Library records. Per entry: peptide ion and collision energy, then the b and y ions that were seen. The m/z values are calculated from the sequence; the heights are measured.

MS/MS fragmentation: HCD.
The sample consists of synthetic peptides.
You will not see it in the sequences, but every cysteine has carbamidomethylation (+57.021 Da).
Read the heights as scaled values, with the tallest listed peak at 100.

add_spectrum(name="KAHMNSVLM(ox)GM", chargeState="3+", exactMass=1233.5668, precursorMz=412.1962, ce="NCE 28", mz_array=[441.237,150.058,207.080,384.695,768.382,514.754,543.265,881.466,337.198,354.115,335.160,669.314,468.239,291.644,200.139], intensity_array=[100.0,75.1,61.9,45.3,32.7,22.1,21.4,20.6,8.8,7.1,7.0,6.4,4.1,2.3,1.3], label=["b8++","y1","y2","b7++","b7","b9++","b10++","b8","b3","y3","b6++","b6","b4","b5++","b2"])

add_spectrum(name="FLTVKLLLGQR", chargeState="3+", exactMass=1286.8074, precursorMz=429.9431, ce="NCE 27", mz_array=[514.335,414.277,360.199,699.451,473.283,586.367,827.546,570.877,175.119,261.160,702.455,463.811,237.145,815.539,303.178], intensity_array=[100.0,62.6,53.4,52.4,51.6,44.0,34.3,32.3,23.2,20.7,8.8,8.4,6.7,6.2,4.9], label=["y9++","y7++","y3","y6","y4","y5","y7","y10++","y1","b2","b6","y8++","y4++","b7","y2"])

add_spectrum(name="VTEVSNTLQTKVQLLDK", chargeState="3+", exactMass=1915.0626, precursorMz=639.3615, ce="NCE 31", mz_array=[744.425,858.481,793.959,909.004,201.123,262.140,944.578,1072.636,700.909,330.166,375.224,715.435,643.888,616.366,488.308,1185.720,147.113,843.530,593.364,1286.768,1487.843,536.822,429.234,1400.811,472.792,731.357], intensity_array=[100.0,79.3,77.6,51.2,46.2,26.8,24.0,22.8,21.2,17.9,15.7,14.6,13.7,13.0,12.4,11.7,11.0,10.4,10.0,4.7,3.0,2.7,2.6,2.4,1.6,0.7], label=["y13++","y15++","y14++","y16++","b2","y2","y8","y9","y12++","b3","y3","y6","y11++","y5","y4","y10","y1","y7","y10++","y11","y13","y9++","b4","y12","y8++","b7"])

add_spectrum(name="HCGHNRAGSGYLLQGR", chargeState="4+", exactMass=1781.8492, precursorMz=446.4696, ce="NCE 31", mz_array=[473.283,599.252,360.199,517.720,655.794,232.140,447.246,175.119,298.097,586.367,237.145,1034.433,489.210,345.483,445.694,1197.497,355.118], intensity_array=[100.0,99.1,97.5,82.0,30.1,26.0,21.7,21.0,17.3,15.7,9.7,5.6,2.9,2.1,1.8,1.7,1.6], label=["y4","b11++","y3","b10++","b12++","y2","y8++","y1","b2","y5","y4++","b10","b9++","b10+++","b8++","b11","b3"])

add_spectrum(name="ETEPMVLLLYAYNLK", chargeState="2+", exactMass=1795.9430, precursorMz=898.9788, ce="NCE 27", mz_array=[1110.656,997.572,771.404,884.488,719.412,1437.817,1209.724,608.340,537.303,687.302,374.240,360.140,800.386,913.470,1340.765,588.233,231.098,783.934,260.197,1026.554,147.113,1566.860,1189.617,1260.654], intensity_array=[100.0,78.6,78.0,76.7,57.2,50.6,33.8,33.4,23.8,17.6,16.2,12.0,10.7,9.4,8.7,7.6,7.3,5.3,5.1,5.0,4.9,2.4,1.3,0.8], label=["y9","y8","y6","y7","y12++","y12","y10","y5","y4","b6","y3","b3","b7","b8","y11","b5","b2","y13++","y2","b9","y1","y13","b10","b11"])

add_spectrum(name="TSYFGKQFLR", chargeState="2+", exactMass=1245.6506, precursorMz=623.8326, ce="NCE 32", mz_array=[748.446,895.515,529.793,1058.578,448.261,573.309,563.330,175.119,189.087,691.425,435.271,352.150,374.727,1145.610,288.203,346.216,812.394,1072.546,499.219,959.462], intensity_array=[100.0,77.3,39.8,30.8,26.3,25.7,25.0,17.4,15.0,14.6,10.7,10.2,6.9,4.1,3.9,3.2,1.8,1.2,0.9,0.8], label=["y6","y7","y8++","y8","y7++","y9++","y4","y1","b2","y5","y3","b3","y6++","y9","y2","y5++","b7","b9","b4","b8"])